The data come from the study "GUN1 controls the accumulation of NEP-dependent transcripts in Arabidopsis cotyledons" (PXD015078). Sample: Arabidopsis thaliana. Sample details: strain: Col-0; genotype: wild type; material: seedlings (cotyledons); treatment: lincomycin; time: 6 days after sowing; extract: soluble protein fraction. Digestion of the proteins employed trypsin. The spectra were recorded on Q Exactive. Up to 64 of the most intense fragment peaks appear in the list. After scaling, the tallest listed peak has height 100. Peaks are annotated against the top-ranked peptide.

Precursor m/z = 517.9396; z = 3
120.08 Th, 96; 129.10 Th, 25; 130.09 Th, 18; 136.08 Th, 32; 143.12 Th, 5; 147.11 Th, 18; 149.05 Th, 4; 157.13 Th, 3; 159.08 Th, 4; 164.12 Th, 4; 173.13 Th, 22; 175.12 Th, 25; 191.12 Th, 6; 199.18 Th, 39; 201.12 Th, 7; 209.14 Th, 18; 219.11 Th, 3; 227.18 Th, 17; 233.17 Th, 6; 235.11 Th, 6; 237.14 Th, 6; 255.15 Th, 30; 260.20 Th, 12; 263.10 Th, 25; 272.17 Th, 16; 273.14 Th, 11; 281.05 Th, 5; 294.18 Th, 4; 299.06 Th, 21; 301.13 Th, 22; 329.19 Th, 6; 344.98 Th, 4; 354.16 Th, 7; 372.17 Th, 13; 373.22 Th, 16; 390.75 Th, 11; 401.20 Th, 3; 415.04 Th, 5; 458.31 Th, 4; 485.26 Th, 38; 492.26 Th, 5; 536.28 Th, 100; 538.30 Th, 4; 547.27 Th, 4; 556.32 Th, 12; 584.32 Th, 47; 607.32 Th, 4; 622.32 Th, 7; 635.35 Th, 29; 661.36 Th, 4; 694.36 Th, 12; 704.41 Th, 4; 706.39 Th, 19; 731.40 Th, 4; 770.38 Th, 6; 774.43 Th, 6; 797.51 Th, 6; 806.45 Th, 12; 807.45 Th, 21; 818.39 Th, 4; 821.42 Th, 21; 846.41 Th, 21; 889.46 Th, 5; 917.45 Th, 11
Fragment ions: y4 536.28 | imm F 120.08 | b5 584.32 | b4 485.26 | imm Y 136.08 | y2-17 255.15 | y5 635.35 | y1 175.12 | int(FD) 263.10 | b2 301.13 | y7 821.42 | b7 846.41 | y6 706.39 | y2 272.17 | y3 373.22 | b3 372.17 | b8 917.45 | a2 273.14 | b3-18 354.16 | int(YA) 235.11 | a8 889.46 | b6 731.40
Call: HYALVFDAVYTPR
Estimated probability: 0.99
Also possible: none in contention
Mods: none; Theoretical neutral mass: 1550.7882 Da; Bond coverage: 11 of 12; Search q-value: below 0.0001; Species: Arabidopsis thaliana; Stretches of unproven order: H1-Y2